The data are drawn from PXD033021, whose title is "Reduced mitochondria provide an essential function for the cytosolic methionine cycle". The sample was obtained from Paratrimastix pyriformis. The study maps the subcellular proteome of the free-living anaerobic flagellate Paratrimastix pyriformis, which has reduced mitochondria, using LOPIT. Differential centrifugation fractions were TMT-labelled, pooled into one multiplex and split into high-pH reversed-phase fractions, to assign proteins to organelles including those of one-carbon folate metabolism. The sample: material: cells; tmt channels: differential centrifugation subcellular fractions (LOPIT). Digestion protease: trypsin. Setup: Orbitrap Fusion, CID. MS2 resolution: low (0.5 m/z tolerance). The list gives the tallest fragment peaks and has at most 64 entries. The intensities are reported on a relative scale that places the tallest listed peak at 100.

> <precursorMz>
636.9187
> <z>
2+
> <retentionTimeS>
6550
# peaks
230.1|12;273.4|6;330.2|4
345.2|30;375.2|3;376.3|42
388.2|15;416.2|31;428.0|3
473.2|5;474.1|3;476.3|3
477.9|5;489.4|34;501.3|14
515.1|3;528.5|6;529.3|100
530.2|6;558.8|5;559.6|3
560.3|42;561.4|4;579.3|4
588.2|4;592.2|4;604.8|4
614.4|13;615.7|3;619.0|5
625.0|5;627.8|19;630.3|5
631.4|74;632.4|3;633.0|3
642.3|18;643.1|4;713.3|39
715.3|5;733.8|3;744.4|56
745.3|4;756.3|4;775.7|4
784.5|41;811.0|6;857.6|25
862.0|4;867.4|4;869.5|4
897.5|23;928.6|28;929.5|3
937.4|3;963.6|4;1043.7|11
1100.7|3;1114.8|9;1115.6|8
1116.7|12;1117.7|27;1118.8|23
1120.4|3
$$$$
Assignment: [+229.1629]-DALIAALK[+229.1629]
Match confidence: 99%
Modifications: a TMT 6/10/11-plex tag on the N-terminus and a TMT 6/10/11-plex tag on K8
Calculated mass: 1271.8219 Da
Precursor mass error: +0.8 ppm
Bond coverage: 7 of 7
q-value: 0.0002
From protein: ABC transporter F family member 3 (PAPYR_3759, A0ABQ8UMK5)
Protein positions: 695-702
Precursor neutral mass: 1271.823 Da
Stretches of unproven order: none
Labelled peaks: 345.2 b1; 376.3 y1; 388.2 a2; 416.2 b2; 489.4 y2; 501.3 a3; 529.3 b3; 530.2 b3 iso1; 560.3 y3; 561.4 y3 iso1; 614.4 y4-NH3 or a4; 627.8 precursor-H2O 2+; 631.4 y4; 632.4 y4 iso1; 642.3 b4; 713.3 b5; 744.4 y5; 745.3 y5 iso1; 784.5 b6; 857.6 y6; 869.5 a7; 897.5 b7; 928.6 y7; 929.5 y7 iso1